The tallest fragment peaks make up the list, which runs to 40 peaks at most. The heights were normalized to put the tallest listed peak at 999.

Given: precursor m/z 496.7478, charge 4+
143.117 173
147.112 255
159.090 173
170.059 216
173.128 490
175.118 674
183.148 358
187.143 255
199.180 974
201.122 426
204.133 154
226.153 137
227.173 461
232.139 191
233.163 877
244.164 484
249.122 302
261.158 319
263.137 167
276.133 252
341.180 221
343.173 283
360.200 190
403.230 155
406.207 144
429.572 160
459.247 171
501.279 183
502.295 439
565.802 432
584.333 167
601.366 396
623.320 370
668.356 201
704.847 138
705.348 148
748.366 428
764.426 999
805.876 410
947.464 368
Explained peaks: Imm-W = 159.09, y1 = 175.12, a2 = 233.16, b2 = 261.16, y7^2+ = 501.28, y8^2+ = 565.80, y9^2+ = 623.32, y10^2+ = 704.85, y10^2+ M+1 = 705.35, y11^2+ = 748.37, y12^2+ = 805.88
First choice: LFLDSYDEHIHRPWR (prob. 99%)
Modifications: none | Elemental formula: C92H130N26O24 | Monoisotopic mass: 1982.9751 Da | Error: -6.6 ppm | Intensity explained: 31% | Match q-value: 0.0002 | Source protein: Spore protein YkvP/CgeB glycosyl transferase-like domain-containing protein (NITMOv2_3504, A0A0K2GG22) | Species: Nitrospira moscoviensis | Measured neutral mass: 1982.962 Da | Stretches of unproven order: L1-F2, H9-W14

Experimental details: Source species: Nitrospira moscoviensis. The sample: run type: fraction series; strain: M-1; genome: NZ_CP011801.1; material: cells; medium: NOB mineral salts medium with nitrite; setting: membrane bioreactor, steady state; extract: soluble protein fraction, high pH reversed-phase fractionated; fraction: high pH fraction 6. The protease used was trypsin. Data acquired on Q Exactive.